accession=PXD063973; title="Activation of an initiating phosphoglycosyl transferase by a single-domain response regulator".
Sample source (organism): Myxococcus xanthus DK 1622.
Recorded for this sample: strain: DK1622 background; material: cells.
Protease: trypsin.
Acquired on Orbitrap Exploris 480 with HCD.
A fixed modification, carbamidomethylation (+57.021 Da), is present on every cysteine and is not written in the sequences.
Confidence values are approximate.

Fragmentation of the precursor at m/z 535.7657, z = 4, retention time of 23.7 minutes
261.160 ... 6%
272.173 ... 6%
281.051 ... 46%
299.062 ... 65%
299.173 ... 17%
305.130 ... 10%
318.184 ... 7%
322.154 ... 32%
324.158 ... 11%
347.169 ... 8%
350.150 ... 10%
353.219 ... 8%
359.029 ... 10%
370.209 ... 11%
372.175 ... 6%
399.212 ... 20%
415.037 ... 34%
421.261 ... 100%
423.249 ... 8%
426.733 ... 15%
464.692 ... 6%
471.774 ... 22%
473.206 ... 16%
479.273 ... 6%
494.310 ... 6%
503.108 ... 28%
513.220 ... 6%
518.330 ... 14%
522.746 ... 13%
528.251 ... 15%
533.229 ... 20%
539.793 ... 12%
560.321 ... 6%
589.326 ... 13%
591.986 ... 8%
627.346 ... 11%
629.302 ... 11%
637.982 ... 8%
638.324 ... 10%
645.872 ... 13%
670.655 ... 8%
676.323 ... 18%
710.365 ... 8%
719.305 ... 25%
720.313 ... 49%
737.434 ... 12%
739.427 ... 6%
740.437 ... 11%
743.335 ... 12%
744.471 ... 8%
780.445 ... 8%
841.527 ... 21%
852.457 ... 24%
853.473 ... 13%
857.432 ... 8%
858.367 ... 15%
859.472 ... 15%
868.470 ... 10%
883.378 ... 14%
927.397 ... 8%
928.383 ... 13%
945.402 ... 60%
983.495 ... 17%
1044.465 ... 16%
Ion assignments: 399.212 y3 +SHR; 528.251 y4 +E; 629.302 y5 +T; 743.335 y6 +N; 372.175 y6++; 858.367 y7 +D; 945.402 y8 +S; 473.206 y8++; 1044.465 y9 +V; 522.746 y9++; 637.982 y16+++; 676.323 y17+++ +D; 627.346 b5; 740.437 b6 +L; 927.397 y8-H2O; 928.383 y8-NH3; 464.692 y8-NH3++; 539.793 b9-H2O++; 589.326 b10-H2O++
Proposed sequence: LDELRLPQMVSDNTESHR
P(correct): 99%
Mods: none
Chemical formula: C88H146N28O32S
Theoretical neutral mass: 2139.0379 Da
Mass error: -1.9 ppm
Explained intensity: 26%
Bond coverage: 11 of 17
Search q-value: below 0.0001
Protein: 3,4-dihydroxy-2-butanone 4-phosphate synthase (ribBA, Q1D6W6)
Taxon: Myxococcus xanthus
Stretches of unproven order: E3-R5, P7-M9, S16-R18